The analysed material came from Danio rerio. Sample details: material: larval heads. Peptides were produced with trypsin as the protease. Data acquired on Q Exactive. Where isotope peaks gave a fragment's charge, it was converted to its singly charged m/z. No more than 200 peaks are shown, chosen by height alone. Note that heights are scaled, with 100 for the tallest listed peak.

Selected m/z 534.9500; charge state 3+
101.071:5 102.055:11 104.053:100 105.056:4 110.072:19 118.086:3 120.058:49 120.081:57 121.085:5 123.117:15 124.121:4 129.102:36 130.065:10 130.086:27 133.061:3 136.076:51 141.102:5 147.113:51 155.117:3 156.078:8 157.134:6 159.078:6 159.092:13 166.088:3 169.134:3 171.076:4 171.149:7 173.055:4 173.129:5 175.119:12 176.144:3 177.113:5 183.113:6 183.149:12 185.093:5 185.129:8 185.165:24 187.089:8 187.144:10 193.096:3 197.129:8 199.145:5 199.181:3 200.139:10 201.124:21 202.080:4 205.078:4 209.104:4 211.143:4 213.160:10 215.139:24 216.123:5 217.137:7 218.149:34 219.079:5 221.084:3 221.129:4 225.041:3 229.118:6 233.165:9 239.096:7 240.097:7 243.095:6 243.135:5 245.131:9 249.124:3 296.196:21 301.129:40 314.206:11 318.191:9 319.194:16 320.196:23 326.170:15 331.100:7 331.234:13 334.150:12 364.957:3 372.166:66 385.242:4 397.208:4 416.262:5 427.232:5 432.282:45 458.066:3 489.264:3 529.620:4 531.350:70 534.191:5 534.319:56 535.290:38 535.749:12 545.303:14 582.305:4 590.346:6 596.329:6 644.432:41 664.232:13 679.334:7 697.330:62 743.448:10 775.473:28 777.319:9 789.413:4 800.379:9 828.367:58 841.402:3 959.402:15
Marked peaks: {"147.113": "y1", "218.149": "y2", "331.234": "y3", "432.282": "y4", "531.350": "y5", "644.432": "y6", "775.473": "y7", "301.129": "b2", "372.166": "b3", "582.305": "b5", "697.330": "b6", "828.367": "b7", "959.402": "b8", "129.102": "y1-H2O", "130.086": "y1-NH3", "200.139": "y2-H2O", "201.124": "y2-NH3", "314.206": "y3-NH3", "800.379": "a7", "157.134": "LA-CO internal", "183.149": "PL-CO internal", "185.129": "LA internal", "185.165": "LV-CO internal", "187.144": "TL-CO internal", "197.129": "TL-H2O internal", "209.104": "HA internal", "211.143": "PL internal", "213.160": "LV internal", "215.139": "TL internal", "217.137": "ML-CO internal", "229.118": "LD internal", "245.131": "ML internal", "326.170": "PLD internal", "385.242": "VTLA internal", "397.208": "APLD internal", "104.053": "imm(M)", "110.072": "imm(H)", "136.076": "imm(Y)", "105.056": "imm(M) 13C"}
Putative IDs:
* YHAPLDMMLVTLAK - firm, 99%
Formula: C73H119N17O19S2
Error: -1.7 ppm
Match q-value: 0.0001
Protein match: Nebulin isoform X1 (neb, A0AC58GGB3)
Residues: 621-634
Taxon: Danio rerio
Order not fixed by the main ion series: Y1-H2, P4-L5